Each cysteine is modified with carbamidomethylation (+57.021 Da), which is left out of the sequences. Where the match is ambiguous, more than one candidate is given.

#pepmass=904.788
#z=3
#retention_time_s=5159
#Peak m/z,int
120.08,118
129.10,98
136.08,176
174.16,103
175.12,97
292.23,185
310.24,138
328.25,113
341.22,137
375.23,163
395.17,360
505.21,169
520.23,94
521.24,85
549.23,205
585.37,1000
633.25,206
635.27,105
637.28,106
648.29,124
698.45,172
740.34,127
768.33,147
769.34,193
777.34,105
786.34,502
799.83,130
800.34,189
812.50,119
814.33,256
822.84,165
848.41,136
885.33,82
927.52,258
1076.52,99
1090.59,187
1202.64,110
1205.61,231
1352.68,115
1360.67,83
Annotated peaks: 175.12: y1; 375.23: y3; 585.37: y5; 698.45: y6; 812.50: y7; 927.52: y8; 1090.59: y9; 1205.61: y10; 1352.68: y11; 341.22: b4; 1360.67: b14; 120.08: imm(F); 136.08: imm(Y)
Proposed sequence: GILGIGFQSGEATEFDYDNLPISLR (90%)
Theoretical neutral mass: 2711.3443 Da | Cleavages seen: 10 of 24 | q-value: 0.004 | Protein: Secreted aspartic protease 5 (SAP5, P43094) | Residues: 198-222 | Organism: Candida albicans | Measured neutral mass: 2711.342 Da

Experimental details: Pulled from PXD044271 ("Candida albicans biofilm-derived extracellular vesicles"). The sample originates from Candida albicans. Recorded for this sample: strain: SC5314; material: biofilm-derived extracellular vesicles; medium: RPMI 1640 with HEPES; time: 48 h biofilm growth. The protease here was trypsin. Instrument | Q Exactive HF.